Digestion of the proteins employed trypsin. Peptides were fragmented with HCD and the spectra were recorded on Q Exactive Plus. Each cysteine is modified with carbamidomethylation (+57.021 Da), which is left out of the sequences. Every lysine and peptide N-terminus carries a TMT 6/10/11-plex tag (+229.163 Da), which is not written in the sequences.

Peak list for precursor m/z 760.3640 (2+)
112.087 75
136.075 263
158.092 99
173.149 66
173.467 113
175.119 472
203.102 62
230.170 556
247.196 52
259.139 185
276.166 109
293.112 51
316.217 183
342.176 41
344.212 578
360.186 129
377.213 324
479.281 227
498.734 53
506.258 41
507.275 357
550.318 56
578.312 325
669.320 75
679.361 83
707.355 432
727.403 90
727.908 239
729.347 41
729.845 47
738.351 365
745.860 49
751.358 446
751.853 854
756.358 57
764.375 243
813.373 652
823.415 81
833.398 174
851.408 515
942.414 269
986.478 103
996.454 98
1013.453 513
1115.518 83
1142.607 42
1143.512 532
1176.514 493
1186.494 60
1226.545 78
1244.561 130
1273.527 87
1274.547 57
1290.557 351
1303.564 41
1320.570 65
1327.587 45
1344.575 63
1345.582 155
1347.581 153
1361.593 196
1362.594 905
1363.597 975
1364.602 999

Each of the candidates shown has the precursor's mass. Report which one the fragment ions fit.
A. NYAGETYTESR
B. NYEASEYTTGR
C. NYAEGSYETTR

Pick C, NYAEGSYETTR. b and y ions matched to peaks: 9 for A, 7 for B and 18 for C.

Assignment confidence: confident
Interpreted peaks: 175.119 y1, 276.166 y2, 377.213 y3, 506.258 y4, 669.320 y5, 756.358 y6, 813.373 y7, 942.414 y8, 1013.453 y9, 1176.514 y10, 344.212 b1, 507.275 b2, 578.312 b3, 707.355 b4, 764.375 b5, 851.408 b6, 1143.512 b8, 1244.561 b9, 158.092 y1-NH3, 259.139 y2-NH3, 360.186 y3-NH3, 833.398 b6-H2O, 996.454 b7-H2O, 1226.545 b9-H2O, 1327.587 b10-H2O, 316.217 a1, 479.281 a2, 550.318 a3, 679.361 a4, 823.415 a6, 1115.518 a8, 751.358 p-H2O^2, 751.853 p-NH3^2, 203.102 int. TT, 293.112 int. YE, 112.087 immonium R-NH3, 136.075 immonium Y, 230.170 whole tag